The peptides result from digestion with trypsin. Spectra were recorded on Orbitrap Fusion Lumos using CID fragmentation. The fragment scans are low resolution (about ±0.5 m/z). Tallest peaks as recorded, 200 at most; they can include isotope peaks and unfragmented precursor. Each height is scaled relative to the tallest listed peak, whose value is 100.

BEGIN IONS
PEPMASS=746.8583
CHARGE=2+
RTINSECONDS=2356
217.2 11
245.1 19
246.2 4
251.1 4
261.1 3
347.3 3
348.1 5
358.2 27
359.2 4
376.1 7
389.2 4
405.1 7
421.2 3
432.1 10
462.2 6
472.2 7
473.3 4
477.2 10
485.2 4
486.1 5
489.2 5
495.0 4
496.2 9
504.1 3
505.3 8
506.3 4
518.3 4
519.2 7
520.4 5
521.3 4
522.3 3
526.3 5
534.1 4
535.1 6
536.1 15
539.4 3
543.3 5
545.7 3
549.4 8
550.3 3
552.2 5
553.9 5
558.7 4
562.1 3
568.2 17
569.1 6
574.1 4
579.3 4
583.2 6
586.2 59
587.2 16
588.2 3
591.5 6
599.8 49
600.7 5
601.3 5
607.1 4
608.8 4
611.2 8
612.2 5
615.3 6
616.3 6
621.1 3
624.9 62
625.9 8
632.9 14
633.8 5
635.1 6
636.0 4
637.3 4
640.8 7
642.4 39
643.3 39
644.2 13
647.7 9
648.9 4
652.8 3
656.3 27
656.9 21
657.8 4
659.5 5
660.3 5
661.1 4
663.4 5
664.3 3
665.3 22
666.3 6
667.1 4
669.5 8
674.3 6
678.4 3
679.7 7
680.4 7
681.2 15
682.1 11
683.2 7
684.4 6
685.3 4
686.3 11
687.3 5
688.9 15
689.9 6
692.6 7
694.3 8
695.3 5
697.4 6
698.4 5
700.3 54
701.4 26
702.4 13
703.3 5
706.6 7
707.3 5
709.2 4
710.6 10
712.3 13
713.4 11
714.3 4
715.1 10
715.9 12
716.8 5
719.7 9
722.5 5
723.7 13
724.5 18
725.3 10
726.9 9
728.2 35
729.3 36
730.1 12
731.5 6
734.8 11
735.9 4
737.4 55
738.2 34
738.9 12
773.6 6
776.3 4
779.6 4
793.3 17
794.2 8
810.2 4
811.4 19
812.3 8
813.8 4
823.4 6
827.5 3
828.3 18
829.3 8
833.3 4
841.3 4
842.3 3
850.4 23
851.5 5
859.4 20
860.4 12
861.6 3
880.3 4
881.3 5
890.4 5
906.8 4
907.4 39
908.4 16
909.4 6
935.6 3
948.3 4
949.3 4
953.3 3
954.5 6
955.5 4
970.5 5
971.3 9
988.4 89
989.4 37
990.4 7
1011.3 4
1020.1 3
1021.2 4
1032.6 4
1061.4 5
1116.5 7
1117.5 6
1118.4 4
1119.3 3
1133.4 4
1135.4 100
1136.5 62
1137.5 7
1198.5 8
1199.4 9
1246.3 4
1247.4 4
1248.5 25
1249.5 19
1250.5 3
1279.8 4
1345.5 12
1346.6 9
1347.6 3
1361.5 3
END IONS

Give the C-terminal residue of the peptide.
Y (tyrosine).

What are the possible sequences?
MLIFC[Carbamidomethyl]QGGPGHLY
Estimated probability: 99%

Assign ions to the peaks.
- a2, 217.2
- b2, 245.1
- b3, 358.2
- b3 iso1, 359.2
- y3, 432.1
- a4, 477.2
- y4, 489.2
- b4, 505.3
- b4 iso1, 506.3
- y5-18 or y10^2+, 568.2
- y5, 586.2
- y5 iso1, 587.2
- b11^2+, 599.8
- y11^2+, 624.9
- a5, 637.3
- y6, 643.3
- y6 iso1, 644.2
- b5, 665.3
- b5 iso1, 666.3
- y7, 700.3
- y7 iso1, 701.4
- precursor-18^2+, 737.4
- b6-17, 776.3
- b6, 793.3
- b6 iso1, 794.2
- y8-17, 811.4
- y8-17 iso1, 812.3
- y8, 828.3
- y8 iso1, 829.3
- b7, 850.4
- b7 iso1, 851.5
- b8-17, 890.4
- b8, 907.4
- b8 iso1, 908.4
- y9-17, 971.3
- y9, 988.4
- y9 iso1, 989.4
- b10, 1061.4
- y10, 1135.4
- y10 iso1, 1136.5
- b11, 1198.5
- y11, 1248.5
- y11 iso1, 1249.5

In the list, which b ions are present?
b2, b3, b4, b5, b6, b7, b8, b10 and b11.